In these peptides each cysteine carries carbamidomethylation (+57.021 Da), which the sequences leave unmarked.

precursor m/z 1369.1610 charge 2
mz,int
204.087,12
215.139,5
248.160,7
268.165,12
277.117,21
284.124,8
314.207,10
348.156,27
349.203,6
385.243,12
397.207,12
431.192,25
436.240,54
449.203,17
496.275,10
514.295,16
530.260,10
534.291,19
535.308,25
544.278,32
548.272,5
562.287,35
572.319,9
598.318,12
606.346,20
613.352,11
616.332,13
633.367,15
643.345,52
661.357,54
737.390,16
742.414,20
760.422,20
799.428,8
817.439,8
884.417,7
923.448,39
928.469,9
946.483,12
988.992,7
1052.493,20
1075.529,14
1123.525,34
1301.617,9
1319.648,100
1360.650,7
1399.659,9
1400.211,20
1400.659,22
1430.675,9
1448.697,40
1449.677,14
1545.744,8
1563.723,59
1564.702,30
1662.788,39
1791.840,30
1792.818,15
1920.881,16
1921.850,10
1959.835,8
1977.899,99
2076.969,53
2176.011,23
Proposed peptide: FEATLVVGEEVDEPVAEGEMAVSTTK, probability 99%
PTMs: none
Calculated mass: 2736.3052 Da
Intensity explained: 82%
From protein: Uncharacterized protein (PSYICH_LOCUS3426, A0A9P0G9R7)
Protein positions: 59-84
Order not shown by the fragments: F1-E2, P14-V15, G18-E19, T25-K26
Annotation:
  215.14 int(TL)
  248.16 y2
  268.17 int(PVA)
  277.12 b2
  314.21 int(TLV)
  348.16 b3
  349.20 y3
  385.24 int(ATLV)
  397.21 int(EPVA)
  431.19 b4-18
  436.24 y4
  449.20 b4
  534.29 a5
  535.31 y5
  544.28 b5-18
  562.29 b5
  606.35 y6
  643.35 b6-18
  661.36 b6
  737.39 y7
  742.41 b7-18
  760.42 b7
  799.43 b8-18
  817.44 b8
  923.45 y9
  928.47 b9-18
  946.48 b9
  1052.49 y10
  1075.53 b10
  1123.53 y11
  1319.65 y13
  1360.65 prec-17^2
  1400.66 b13-18
  1430.68 y14-18
  1448.70 y14
  1563.72 y15
  1662.79 y16
  1791.84 y17
  1920.88 y18
  1977.90 y19
  2076.97 y20
  2176.01 y21

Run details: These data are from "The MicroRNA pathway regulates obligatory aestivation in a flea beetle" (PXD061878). Sample species: Psylliodes chrysocephalus. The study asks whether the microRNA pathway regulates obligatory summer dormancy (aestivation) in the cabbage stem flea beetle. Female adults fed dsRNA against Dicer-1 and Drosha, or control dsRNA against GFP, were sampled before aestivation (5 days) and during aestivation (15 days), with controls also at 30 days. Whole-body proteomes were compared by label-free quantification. Recorded for this sample: material: whole body, adult females (pool of 4). Proteins were digested with trypsin. Tandem mass spectra were obtained on Q Exactive by means of HCD fragmentation.